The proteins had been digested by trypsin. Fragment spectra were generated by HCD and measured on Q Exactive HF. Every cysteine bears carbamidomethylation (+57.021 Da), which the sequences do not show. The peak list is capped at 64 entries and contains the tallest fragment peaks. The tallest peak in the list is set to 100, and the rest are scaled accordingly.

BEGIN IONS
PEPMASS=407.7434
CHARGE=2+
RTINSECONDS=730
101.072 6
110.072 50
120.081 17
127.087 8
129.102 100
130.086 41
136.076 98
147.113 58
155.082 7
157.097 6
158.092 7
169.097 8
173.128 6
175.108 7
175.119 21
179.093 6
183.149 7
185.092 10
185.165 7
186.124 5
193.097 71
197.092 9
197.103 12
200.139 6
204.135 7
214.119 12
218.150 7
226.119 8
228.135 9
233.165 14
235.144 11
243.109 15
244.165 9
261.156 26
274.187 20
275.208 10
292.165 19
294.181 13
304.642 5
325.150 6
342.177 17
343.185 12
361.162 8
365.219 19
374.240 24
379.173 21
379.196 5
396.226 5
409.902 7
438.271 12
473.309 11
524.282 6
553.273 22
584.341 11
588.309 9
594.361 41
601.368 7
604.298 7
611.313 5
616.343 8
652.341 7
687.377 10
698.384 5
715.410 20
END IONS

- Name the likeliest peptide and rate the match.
  VNQVLNK (near certain, 99%)

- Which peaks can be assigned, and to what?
  101.072 = Imm-Q, 129.102 = y1-H2O, 130.086 = y1-NH3, 147.113 = y1, 186.124 = a2, 197.092 = b2-NH3, 214.119 = b2, 261.156 = y2, 325.150 = b3-NH3, 342.177 = b3, 374.240 = y3, 473.309 = y4, 584.341 = y5-NH3, 601.368 = y5, 698.384 = y6-NH3, 715.410 = y6

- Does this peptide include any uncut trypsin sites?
  No site was missed.

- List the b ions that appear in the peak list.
  b2 and b3.